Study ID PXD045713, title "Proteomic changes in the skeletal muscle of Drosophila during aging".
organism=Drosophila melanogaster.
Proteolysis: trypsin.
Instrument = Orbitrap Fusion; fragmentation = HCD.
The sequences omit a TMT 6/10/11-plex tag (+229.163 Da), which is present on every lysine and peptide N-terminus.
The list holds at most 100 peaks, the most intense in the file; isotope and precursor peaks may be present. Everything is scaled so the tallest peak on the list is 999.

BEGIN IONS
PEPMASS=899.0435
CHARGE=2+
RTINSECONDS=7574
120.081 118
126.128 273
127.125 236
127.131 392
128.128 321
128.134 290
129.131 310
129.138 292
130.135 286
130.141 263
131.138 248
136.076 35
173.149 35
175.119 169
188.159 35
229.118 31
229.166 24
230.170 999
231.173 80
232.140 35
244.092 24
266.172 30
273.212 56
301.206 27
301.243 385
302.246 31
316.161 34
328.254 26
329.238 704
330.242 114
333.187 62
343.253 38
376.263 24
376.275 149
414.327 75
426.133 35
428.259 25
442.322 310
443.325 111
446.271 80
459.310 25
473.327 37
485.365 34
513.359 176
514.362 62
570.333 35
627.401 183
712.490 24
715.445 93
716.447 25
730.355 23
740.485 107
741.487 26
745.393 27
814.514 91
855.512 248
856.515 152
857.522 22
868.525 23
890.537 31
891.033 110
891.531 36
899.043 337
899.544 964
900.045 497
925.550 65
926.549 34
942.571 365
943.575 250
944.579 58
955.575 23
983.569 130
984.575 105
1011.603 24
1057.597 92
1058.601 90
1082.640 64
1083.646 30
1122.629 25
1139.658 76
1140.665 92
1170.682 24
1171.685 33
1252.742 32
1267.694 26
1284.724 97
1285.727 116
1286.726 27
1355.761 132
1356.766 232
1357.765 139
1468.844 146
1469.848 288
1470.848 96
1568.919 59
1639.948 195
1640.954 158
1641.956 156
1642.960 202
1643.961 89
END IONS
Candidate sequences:
1. VIANLDQVGLVLTGR | very high, 99%
Chemical formula: C77[13C]4H142N21[15N]O23
Theoretical neutral mass: 1796.0723 Da
Intensity explained: 71%
Source protein: Intermembrane lipid transfer protein Vps13 (Vps13, A1Z713)
Observed mass: 1796.072 Da
Order not shown by the fragments: none
Fragment ions: intact tag = 230.170; b1 = 329.238; tag reporter = 127.131; a1 = 301.243; y9 = 942.571; precursor++ = 899.043; tag reporter = 128.128; tag reporter = 129.131; b2 = 442.322; tag reporter = 129.138; tag reporter = 128.134; tag reporter = 130.135; tag reporter = 126.128; tag reporter = 130.141; y9 13C = 943.575; b6 = 855.512; tag reporter = 131.138; tag reporter = 127.125; b4 = 627.401; b3 = 513.359; y1 = 175.119; b6 13C = 856.515; y14 = 1468.844; y13 = 1355.761; b7 = 983.569; y12 13C = 1285.727; b1 13C = 330.242; b2 13C = 443.325; b5 = 740.485; b7 13C = 984.575; y12 = 1284.724; y7 = 715.445; y10 = 1057.597; b9 13C = 1140.665; y8 = 814.514; y10 13C = 1058.601; y4 = 446.271; intact tag 13C = 231.173; b9 = 1139.658; a2 = 414.327; y9-NH3 = 925.550; b8 = 1082.640; y3 = 333.187; b3 13C = 514.362; y9 13C2 = 944.579; y2 = 232.140; y9-NH3 13C = 926.549; y3-NH3 = 316.161; a3 = 485.365; y11 13C = 1171.685; b10 = 1252.742; int LD = 229.118; a1 13C = 302.246; b8 13C = 1083.646; y12 13C2 = 1286.726; y12-NH3 = 1267.694; b5 13C = 741.487; b9-NH3 = 1122.629; y7 13C = 716.447; y4-H2O = 428.259; a5 = 712.490; y11 = 1170.682; int DQ = 244.092; a7 = 955.575; b6 13C2 = 857.522